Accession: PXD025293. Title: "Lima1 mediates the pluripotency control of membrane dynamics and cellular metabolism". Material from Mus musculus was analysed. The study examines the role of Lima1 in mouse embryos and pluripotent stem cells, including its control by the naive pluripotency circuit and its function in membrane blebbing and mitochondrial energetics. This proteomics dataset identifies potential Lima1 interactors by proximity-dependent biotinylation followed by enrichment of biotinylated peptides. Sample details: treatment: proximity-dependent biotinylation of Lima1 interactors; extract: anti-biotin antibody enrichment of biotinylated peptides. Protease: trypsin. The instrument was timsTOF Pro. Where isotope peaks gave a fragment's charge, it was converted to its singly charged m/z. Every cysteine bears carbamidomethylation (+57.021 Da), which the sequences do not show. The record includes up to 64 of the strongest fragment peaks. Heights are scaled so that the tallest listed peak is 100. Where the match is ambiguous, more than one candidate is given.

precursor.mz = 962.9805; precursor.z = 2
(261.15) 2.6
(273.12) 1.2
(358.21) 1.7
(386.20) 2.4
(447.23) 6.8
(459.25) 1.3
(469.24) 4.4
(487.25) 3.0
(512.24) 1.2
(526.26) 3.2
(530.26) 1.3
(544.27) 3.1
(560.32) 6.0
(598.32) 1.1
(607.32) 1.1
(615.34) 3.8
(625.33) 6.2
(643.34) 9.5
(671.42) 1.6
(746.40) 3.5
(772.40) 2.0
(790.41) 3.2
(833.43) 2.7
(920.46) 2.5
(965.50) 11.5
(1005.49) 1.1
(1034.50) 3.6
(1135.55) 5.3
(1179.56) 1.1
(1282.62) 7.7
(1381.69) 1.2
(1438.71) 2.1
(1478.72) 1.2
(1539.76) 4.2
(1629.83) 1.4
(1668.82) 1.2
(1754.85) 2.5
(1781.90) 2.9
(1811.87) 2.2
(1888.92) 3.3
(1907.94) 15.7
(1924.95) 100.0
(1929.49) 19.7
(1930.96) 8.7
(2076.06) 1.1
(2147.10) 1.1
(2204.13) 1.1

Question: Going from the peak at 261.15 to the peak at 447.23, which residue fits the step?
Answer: Spacing 186.08 -> tryptophan (W), residue mass 186.08.

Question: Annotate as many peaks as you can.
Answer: 261.15 = y2; 273.12 = int. GSGA; 358.21 = a5; 386.20 = b5; 447.23 = y3; 459.25 = a6; 469.24 = b6-18; 487.25 = b6; 526.26 = b7-18; 544.27 = b7; 560.32 = y4; 615.34 = a8; 625.33 = b8-18; 643.34 = b8; 746.40 = y5; 772.40 = b9-18; 790.41 = b9; 833.43 = y6; 920.46 = y7; 1005.49 = b11; 1034.50 = y8; 1135.55 = y9; 1179.56 = b13; 1282.62 = y10; 1381.69 = y11; 1438.71 = y12; 1478.72 = b15; 1539.76 = y13; 1754.85 = y16; 1811.87 = y17; 1924.95 = precursor

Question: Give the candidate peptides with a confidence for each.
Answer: LGSGATGVFTNSSWLWNK, high, 99%

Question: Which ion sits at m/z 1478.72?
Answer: m/z 1478.72, ion b15, the first 15 residues (LGSGATGVFTNSSWL), charge 1+.

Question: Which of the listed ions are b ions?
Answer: b5, b6, b7, b8, b9, b11, b13 and b15.

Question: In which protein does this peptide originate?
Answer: Cytosol aminopeptidase (Lap3, Q9CPY7), residues 400 to 417.